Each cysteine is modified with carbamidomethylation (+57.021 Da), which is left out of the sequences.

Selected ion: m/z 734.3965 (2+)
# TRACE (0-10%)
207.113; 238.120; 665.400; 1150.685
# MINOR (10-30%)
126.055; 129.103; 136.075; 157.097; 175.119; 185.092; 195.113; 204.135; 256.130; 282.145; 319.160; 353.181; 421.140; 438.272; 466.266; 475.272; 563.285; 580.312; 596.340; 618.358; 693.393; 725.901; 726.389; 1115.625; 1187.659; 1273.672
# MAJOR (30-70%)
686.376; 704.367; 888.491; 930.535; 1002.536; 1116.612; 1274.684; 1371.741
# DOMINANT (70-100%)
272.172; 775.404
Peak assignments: y1 = 175.12; y6 = 704.37; y7 = 775.40; y8 = 888.49; y9 = 1002.54; y10 = 1115.63; y12 = 1273.67; b2 = 195.11; b3 = 282.15; b4 = 353.18; b5 = 466.27; b6 = 580.31; b7 = 693.39; b6-NH3 = 563.29; a5 = 438.27; a7 = 665.40; internal PSA-H2O = 238.12; internal PSA = 256.13; internal PSALNI = 596.34
First choice: PPSALNIATQSVNR
Match probability: 99%
PTMs: none
Theoretical neutral mass: 1466.7841 Da
Mass error: -3.9 ppm
Intensity explained: 46%
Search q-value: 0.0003
Protein's organism: Sordaria macrospora
Cleavage: one end was not made by the enzyme
Residues the ladder does not order: T9-N13

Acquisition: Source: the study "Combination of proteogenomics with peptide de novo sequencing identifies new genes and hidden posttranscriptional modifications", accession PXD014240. Sample species: Sordaria macrospora. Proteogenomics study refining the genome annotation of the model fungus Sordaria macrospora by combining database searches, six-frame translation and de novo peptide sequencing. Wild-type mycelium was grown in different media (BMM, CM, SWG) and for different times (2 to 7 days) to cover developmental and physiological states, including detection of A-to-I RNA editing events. Proteins were digested with trypsin.